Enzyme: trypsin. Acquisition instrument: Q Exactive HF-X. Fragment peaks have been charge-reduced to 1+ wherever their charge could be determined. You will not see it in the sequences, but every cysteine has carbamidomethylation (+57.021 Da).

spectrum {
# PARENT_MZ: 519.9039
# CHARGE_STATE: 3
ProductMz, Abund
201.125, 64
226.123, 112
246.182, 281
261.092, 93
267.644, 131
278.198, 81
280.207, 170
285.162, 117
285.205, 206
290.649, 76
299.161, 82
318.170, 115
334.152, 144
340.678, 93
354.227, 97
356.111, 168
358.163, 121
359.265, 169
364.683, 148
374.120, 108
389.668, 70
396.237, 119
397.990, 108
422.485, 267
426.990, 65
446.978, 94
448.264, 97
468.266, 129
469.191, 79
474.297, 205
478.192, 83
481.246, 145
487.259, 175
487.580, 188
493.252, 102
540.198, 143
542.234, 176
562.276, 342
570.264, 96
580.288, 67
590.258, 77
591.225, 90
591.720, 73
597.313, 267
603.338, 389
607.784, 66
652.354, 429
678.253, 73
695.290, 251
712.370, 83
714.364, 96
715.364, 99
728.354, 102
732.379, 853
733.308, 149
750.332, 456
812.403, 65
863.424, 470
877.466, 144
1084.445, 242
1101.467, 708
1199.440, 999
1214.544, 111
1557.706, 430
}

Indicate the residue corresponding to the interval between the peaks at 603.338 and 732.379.
The spacing of 129.041 matches glutamate (E), whose residue mass is 129.043.

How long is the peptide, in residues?
12 residues long.

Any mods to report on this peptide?
The answer is yes: phosphorylation on S3.

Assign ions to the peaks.
246.182,y2
359.265,y3
474.297,y4
603.338,y5
732.379,y6
863.424,y7
285.205,b2
695.290,b5
478.192,b7²⁺
1199.440,b9
714.364,y6-H2O
715.364,y6-NH3
354.227,b3-H3PO4
468.266,b4-H3PO4
597.313,b5-H3PO4
678.253,b5-NH3
299.161,b5-H3PO4²⁺
728.354,b6-H3PO4
364.683,b6-H3PO4²⁺
469.191,b7-H2O²⁺
1101.467,b9-H3PO4
591.225,b9-H2O²⁺
591.720,b9-NH3²⁺
1214.544,b10-H3PO4
607.784,b10-H3PO4²⁺
1557.706,precursor
261.092,int. EM
356.111,int. EED-H2O
358.163,int. EDL
374.120,int. EED

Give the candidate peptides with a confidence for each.
RKS[+79.9663]NEMEEDLVK
Confidence: confident

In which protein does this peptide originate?
Kinesin-like protein KIF20B (KIF20B, Q96Q89), residues 1656 to 1667.

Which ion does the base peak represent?
You are looking at b9 at m/z 1199.440, which corresponds to the first 9 residues (RKSNEMEED), charge 1+.